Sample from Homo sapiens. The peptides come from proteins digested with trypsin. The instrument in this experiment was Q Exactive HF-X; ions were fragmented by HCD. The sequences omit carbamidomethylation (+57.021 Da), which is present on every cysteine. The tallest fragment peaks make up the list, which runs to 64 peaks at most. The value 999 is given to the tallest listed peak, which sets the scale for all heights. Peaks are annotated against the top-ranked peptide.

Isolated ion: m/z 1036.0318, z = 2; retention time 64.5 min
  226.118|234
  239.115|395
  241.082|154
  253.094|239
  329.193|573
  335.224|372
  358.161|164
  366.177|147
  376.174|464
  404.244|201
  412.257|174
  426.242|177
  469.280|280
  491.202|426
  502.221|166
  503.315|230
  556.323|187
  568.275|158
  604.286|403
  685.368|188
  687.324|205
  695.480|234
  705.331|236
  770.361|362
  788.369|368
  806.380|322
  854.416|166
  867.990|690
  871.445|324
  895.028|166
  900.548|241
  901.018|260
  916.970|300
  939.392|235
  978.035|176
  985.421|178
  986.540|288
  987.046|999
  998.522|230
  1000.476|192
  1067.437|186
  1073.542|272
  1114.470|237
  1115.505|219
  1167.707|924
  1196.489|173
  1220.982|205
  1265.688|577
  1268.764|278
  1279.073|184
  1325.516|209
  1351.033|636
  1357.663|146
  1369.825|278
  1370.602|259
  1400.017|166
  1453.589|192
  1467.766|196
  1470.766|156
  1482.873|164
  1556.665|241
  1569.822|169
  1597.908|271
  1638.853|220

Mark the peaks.
mz,ion
335.224,y3
502.221,y4
998.522,y10
1265.688,y13
1467.766,y15
916.970,y18 2+
239.115,b2
376.174,b3
491.202,b4
604.286,b5
705.331,b6
806.380,b7
1073.542,b10
1357.663,b14
1470.766,b15
1569.822,b16
404.244,y4-H3PO4
503.315,y5-H3PO4
900.548,y10-H3PO4
1167.707,y13-H3PO4
1268.764,y14-H3PO4
1369.825,y15-H3PO4
1482.873,y16-H3PO4
1597.908,y17-H3PO4
867.990,y18-H3PO4 2+
358.161,b3-H2O
687.324,b6-H2O
788.369,b7-H2O
1638.853,b17-H3PO4
987.046,p-H3PO4 2+
253.094,int. HD
366.177,int. HDL

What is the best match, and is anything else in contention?
- THHDLTTPAVGGAVLVS(ph)PSK(+4) (confidence 98%)

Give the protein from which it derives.
Nuclear protein MDM1 (MDM1, Q8TC05), residues 527 to 546.

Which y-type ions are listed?
y3, y4, y10, y13, y15 and y18.